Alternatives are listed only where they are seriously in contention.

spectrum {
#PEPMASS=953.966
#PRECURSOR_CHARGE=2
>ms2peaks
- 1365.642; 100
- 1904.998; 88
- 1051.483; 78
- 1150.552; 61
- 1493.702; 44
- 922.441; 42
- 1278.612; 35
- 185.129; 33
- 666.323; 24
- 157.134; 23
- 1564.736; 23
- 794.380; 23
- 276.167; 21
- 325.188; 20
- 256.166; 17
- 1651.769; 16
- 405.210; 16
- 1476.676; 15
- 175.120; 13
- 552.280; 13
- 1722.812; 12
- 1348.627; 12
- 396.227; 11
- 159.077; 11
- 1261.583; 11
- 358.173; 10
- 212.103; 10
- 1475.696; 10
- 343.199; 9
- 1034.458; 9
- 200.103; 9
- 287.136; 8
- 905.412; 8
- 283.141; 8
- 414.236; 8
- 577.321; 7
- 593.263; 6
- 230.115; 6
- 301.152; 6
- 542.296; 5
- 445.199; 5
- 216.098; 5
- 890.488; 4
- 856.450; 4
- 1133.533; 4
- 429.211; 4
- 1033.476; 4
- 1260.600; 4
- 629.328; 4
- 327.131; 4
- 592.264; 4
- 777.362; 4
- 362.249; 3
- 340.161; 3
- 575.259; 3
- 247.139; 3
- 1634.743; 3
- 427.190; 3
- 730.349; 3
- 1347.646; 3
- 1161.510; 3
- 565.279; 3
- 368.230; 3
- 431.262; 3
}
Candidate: AIASAQSQVEQQNFETR
ID confidence: 99%
Lower-ranked matches: nothing close
Matched intensity: 82%
Bonds covered: 15 of 16
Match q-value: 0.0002
Order taken from the database: A1-I2
Peaks accounted for:
y1+	175.120
y2+	276.167
y3+	405.210
y4+	552.280
y5+	666.323
y6+	794.380
y7+	922.441
y8+	1051.483
y9+	1150.552
y10+	1278.612
y11+	1365.642
y12+	1493.702
y13+	1564.736
y14+	1651.769
y15+	1722.812
b2+	185.129
b3+	256.166
b4+	343.199
b5+	414.236
b6+	542.296
b7+	629.328
b9+	856.450
y6-NH3+	777.362
y7-NH3+	905.412
y8-H2O+	1033.476
y8-NH3+	1034.458
y9-NH3+	1133.533
y10-H2O+	1260.600
y10-NH3+	1261.583
y11-NH3+	1348.627
y12-H2O+	1475.696
y12-NH3+	1476.676
y14-NH3+	1634.743
b4-H2O+	325.188
b5-H2O+	396.227
a2+	157.134
int AS	159.077
int AQ	200.103
int ASA-H2O	212.103
int QS	216.098
int ASA	230.115
int SAQ	287.136
int ASAQ	358.173

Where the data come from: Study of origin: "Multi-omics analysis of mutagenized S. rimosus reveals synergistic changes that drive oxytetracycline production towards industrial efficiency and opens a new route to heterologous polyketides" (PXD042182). Sample species: Streptomyces rimosus subsp. rimosus. Sample conditions: material: cells. Protease used: trypsin. Analysis was carried out on Q Exactive HF. Where isotope peaks gave a fragment's charge, it was converted to its singly charged m/z.